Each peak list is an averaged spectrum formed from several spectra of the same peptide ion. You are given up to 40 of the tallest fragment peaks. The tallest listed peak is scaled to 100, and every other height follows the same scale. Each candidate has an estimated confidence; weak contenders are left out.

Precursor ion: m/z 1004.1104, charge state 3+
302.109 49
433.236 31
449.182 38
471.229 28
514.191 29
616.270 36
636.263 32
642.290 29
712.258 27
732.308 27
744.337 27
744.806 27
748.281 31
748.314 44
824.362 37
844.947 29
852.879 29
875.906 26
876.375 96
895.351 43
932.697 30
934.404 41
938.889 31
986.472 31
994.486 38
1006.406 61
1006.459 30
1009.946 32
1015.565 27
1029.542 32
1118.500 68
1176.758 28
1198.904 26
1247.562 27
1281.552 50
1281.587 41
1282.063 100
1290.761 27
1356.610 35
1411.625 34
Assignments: [(748.314, "y(6)"), (876.375, "y(8)"), (1118.500, "y(10)"), (934.404, "y(18)++"), (1281.587, "y(24)++"), (302.109, "b(2)"), (449.182, "b(3)"), (748.281, "b(6)"), (895.351, "b(7)"), (732.308, "y(13)-NH3++")]
Best match: DWFPSDFTFGAATSAYQIEGAWNEDGK
ID confidence: probable, 90%
Runners-up: -
Mods: none
Calculated mass: 3009.3093 Da
Taxon: Zea mays
Stretches of unproven order: D1-W2, P4-D6, T8-F9, G10-Q17, I18-E19, G20-A21, W22-K27

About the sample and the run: Sample: Zea mays. Fragmentation was done with CID.